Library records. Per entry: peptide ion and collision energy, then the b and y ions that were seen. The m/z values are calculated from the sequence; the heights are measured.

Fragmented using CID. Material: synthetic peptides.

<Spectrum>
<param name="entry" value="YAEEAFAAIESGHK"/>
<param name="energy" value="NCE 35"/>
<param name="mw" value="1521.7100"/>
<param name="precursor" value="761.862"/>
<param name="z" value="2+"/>
<mz>235.108 284.172 341.193 364.150 371.198 406.717 428.225 480.251 493.193 515.769 557.268 564.230 580.291 644.812 670.352 680.331 688.810 711.298 741.389 782.336 812.426 853.373 959.495 966.457 1030.532 1095.499 1159.574 1182.531 1239.553 1288.617 1359.654 1376.612</mz>
<intensity>5 2 3 7 1 1 17 1 12 2 31 17 6 29 43 12 2 15 62 10 86 17 100 14 50 8 22 2 1 9 1 9</intensity>
<ann>"b2" "y2" "y3" "b3" "y7++" "y8++" "y4" "y9++" "b4" "y10++" "y5" "b5" "y11++" "y12++" "y6" "y13++" "b13++" "b6" "y7" "b7" "y8" "b8" "y9" "b9" "y10" "b10" "y11" "b11" "b12" "y12" "y13" "b13"</ann>
</Spectrum>

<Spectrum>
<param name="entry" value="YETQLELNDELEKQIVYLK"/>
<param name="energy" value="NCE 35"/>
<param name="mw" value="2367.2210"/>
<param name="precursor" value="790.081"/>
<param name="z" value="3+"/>
<mz>212.134 260.197 293.113 318.210 382.239 394.161 423.260 446.287 510.808 522.219 522.329 567.350 631.871 635.304 635.413 689.385 746.406 763.471 764.346 803.386 877.430 891.566 991.473 1103.086 1106.500 1111.565 1133.693 1235.543 1262.735 1348.627 1377.762 1477.669 1491.805 1733.823 1733.932</mz>
<intensity>1 1 44 1 1 15 8 4 2 17 17 5 25 32 32 12 70 14 18 100 8 5 2 21 4 3 1 2 2 1 1 1 1 1 1</intensity>
<ann>"y3++" "y2" "b2" "y5++" "y6++" "b3" "y3" "y7++" "y8++" "b4" "y4" "y9++" "y10++" "b5" "y5" "y11++" "y12++" "y6" "b6" "b13++" "b7" "y7" "b8" "y18++" "b9" "b18++" "y9" "b10" "y10" "b11" "y11" "b12" "y12" "b14" "y14"</ann>
</Spectrum>

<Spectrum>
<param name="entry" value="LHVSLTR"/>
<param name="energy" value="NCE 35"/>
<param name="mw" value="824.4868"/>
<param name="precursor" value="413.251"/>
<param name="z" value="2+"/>
<mz>175.119 219.129 251.150 276.167 288.179 350.219 356.709 389.251 437.251 476.283 550.335 575.351 651.382 712.410</mz>
<intensity>1 1 73 1 1 27 46 3 1 36 1 100 1 1</intensity>
<ann>"y1" "b4++" "b2" "y2" "y5++" "b3" "y6++" "y3" "b4" "y4" "b5" "y5" "b6" "y6"</ann>
</Spectrum>